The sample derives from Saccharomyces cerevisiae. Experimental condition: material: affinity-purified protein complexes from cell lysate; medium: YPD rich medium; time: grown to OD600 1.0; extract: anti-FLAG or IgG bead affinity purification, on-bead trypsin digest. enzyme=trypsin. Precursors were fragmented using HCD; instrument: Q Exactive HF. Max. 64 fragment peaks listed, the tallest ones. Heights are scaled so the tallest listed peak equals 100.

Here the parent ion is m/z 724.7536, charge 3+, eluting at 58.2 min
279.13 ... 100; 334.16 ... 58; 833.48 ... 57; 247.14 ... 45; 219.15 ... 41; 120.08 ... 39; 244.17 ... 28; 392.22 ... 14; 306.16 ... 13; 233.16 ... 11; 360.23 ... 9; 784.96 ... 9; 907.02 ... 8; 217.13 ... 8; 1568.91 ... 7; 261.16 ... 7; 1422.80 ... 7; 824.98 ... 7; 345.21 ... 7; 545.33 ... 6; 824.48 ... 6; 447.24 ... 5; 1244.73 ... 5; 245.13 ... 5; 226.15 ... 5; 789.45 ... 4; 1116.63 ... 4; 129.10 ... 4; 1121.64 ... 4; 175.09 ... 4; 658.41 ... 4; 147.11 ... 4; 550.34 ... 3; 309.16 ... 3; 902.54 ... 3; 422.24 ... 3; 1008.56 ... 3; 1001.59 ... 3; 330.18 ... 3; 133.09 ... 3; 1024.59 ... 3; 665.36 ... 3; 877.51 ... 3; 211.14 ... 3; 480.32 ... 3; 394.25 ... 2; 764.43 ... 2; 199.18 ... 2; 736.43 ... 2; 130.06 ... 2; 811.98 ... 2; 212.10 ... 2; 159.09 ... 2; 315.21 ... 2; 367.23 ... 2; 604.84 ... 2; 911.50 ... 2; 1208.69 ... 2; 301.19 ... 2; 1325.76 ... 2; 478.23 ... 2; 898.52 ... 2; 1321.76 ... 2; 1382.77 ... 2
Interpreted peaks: 120.08 [Imm-F], 129.10 [y1-H2O], 147.11 [y1], 212.10 [int. PN], 217.13 [int. FP-CO], 219.15 [a2], 226.15 [y2-H2O], 233.16 [int. FI-CO], 244.17 [y2], 245.13 [int. FP], 247.14 [b2], 261.16 [int. FI], 309.16 [int. PPN], 345.21 [y3], 360.23 [b3], 422.24 [int. PPNI], 545.33 [y5], 550.34 [int. PPNIK], 658.41 [y6], 665.36 [int. PPNIKD], 736.43 [y13^2], 784.96 [y14^2], 789.45 [y7], 824.48 [y15-H2O^2], 824.98 [y15-NH3^2], 833.48 [y15^2], 902.54 [y8], 907.02 [y16^2], 911.50 [b8-NH3], 1116.63 [y10], 1244.73 [y11], 1568.91 [y14]
Peptide call: VFIFPPNIKDVLMISLTPK 99%
Calculated mass: 2171.2428 Da
Precursor error: -1.8 ppm
Intensity explained: 58%
Bonds covered: 14 of 18
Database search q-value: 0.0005
Observed mass: 2171.239 Da
Order not fixed by the main ion series: V1-F2, N7-I8, D10-V11, S15-L16